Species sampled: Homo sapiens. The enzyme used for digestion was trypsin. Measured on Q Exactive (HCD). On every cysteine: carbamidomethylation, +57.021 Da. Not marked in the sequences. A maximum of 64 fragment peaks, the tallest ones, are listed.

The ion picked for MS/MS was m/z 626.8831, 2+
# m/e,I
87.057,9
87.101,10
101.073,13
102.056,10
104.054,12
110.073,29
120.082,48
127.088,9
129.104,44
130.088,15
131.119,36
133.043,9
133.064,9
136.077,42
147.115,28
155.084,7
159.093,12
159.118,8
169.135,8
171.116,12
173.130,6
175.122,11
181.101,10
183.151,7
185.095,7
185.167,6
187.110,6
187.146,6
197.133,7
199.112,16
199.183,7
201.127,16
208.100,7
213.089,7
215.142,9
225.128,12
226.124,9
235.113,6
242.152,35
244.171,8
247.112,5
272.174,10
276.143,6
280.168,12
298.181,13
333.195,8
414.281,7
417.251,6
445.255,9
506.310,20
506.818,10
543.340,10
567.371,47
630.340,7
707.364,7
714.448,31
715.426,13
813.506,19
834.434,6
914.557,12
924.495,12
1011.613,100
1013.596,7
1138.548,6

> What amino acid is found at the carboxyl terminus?
Arginine (R)

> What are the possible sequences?
LQPTVFPVVPR - 0.99

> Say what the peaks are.
Q immonium (101.07) | F immonium (120.08) | y1 (175.12) | b2-NH3 (225.13) | b2 (242.15) | y2 (272.17) | int(PTV-H2O) (280.17) | int(PTV) (298.18) | y9^2+ (506.31) | y5 (567.37) | y6 (714.45) | y7 (813.51) | y8 (914.56) | y9 (1011.61)

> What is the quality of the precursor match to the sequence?
The calculated m/z equals 626.8742; accordingly, the error equals +14.1 ppm.

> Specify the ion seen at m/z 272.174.
You are looking at y2 at m/z 272.174, which corresponds to the last 2 residues (PR), charge 1+.